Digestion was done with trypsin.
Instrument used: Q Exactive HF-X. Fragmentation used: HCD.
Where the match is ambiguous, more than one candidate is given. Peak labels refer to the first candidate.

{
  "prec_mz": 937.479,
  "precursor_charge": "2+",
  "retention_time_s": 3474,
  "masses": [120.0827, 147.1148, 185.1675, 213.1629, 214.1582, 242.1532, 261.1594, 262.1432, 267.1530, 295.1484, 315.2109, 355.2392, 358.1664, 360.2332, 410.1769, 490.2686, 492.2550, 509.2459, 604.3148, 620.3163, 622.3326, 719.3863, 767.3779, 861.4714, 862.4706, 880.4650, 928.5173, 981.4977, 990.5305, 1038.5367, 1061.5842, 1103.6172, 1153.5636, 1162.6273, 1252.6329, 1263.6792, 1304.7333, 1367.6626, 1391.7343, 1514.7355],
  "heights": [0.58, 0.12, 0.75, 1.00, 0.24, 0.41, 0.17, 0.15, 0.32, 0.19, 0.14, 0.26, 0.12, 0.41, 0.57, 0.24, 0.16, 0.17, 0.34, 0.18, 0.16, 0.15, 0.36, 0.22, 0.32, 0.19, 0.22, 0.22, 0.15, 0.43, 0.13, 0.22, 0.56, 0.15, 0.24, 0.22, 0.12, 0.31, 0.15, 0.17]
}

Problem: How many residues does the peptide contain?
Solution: The peptide has 16 residues.

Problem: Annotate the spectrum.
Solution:
imm(F)	120.0827
y1	147.1148
a2	185.1675
b2	213.1629
y2	261.1594
int FF-CO	267.1530
int FF	295.1484
b3	360.2332
int FFD	410.1769
y4	490.2686
int TLYN	492.2550
int VFFD	509.2459
y5	604.3148
b5	622.3326
y6	767.3779
y7	880.4650
y9	1038.5367
y10	1153.5636
y11	1252.6329
y12	1367.6626
y13	1514.7355

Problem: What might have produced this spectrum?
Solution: IVFFDVDGTLYNTQNK, probability 90%

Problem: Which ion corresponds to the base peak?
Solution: Ion b2 is the peak at m/z 213.1629: the first 2 residues (IV), charge 1+.

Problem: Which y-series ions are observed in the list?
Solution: y1, y2, y4, y5, y6, y7, y9, y10, y11, y12 and y13.

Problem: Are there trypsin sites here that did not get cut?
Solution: No site was missed.